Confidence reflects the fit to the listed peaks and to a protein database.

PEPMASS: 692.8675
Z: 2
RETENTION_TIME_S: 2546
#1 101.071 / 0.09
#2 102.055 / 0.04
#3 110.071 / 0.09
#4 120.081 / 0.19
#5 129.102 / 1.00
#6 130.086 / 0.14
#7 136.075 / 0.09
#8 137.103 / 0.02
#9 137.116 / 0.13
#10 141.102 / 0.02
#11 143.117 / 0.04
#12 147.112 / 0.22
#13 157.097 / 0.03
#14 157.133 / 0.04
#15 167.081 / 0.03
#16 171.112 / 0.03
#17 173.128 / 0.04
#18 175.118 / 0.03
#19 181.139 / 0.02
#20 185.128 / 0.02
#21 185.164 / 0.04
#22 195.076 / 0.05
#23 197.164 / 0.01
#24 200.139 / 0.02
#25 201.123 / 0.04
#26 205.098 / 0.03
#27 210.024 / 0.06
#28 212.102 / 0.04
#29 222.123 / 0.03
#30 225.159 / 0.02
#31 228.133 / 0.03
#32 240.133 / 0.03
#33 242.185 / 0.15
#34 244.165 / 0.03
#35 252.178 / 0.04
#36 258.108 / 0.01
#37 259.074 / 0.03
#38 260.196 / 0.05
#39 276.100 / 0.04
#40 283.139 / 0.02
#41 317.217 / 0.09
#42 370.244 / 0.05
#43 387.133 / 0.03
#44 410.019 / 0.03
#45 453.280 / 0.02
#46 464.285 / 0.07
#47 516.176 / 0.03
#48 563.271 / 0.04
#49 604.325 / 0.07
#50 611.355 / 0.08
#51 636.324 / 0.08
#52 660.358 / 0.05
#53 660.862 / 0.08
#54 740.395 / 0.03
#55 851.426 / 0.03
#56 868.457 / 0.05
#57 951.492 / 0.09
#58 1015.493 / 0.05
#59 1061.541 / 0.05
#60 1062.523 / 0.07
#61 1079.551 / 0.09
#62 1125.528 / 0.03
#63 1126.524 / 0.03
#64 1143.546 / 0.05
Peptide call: LKQM(ox)QEFFGLK
How sure: 99%
Monoisotopic mass: 1383.7221 Da | Matched intensity: 66% | Bond coverage: 10 of 10 | From protein: Interstitial collagenase (MMP1, P03956) | Precursor neutral mass: 1383.720 Da
Identified fragments: 101.07 [Q immonium], 102.06 [E immonium], 120.08 [F immonium], 129.10 [y1-H2O], 130.09 [y1-NH3], 147.11 [y1], 225.16 [b2-NH3], 242.19 [b2], 260.20 [y2], 317.22 [y3], 370.24 [b3], 453.28 [b4-CH4SO], 464.29 [y4], 563.27 [b9++], 604.33 [y10-CH4SO++], 611.36 [y5], 636.32 [y10++], 740.40 [y6], 851.43 [y7-NH3], 868.46 [y7], 951.49 [y8-CH4SO], 1015.49 [y8], 1061.54 [b9-CH4SO], 1079.55 [y9-CH4SO], 1125.53 [b9], 1126.52 [y9-NH3], 1143.55 [y9]

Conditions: The sample was prepared from Homo sapiens. The sample was digested using trypsin. Fragmentation was done with HCD.